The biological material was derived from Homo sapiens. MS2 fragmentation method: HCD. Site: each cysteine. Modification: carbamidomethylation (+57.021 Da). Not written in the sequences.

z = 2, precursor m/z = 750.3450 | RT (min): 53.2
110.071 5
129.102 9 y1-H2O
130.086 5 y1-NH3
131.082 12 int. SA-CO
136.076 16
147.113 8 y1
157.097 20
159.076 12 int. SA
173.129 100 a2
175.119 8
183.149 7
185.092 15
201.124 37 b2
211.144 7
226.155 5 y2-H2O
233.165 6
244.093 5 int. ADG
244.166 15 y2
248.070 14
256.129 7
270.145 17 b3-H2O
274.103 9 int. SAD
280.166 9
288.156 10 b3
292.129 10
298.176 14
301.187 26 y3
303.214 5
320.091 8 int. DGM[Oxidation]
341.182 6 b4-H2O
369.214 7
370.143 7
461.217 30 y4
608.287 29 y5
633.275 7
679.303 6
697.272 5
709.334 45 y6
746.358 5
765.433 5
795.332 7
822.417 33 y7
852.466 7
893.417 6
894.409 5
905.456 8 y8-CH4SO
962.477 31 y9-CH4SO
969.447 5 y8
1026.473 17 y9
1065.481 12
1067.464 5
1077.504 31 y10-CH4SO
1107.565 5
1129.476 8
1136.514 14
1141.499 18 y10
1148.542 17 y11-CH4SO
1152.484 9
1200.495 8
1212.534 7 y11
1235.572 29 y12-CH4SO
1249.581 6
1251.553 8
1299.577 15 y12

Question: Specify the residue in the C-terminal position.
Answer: That is lysine (K).

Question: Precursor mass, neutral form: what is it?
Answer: The value is 1498.675 Da, the product of (m/z − 1.00728) and 2.

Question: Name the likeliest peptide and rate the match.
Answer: SLSADGM[Oxidation]LTFCGPK [firm, 99%]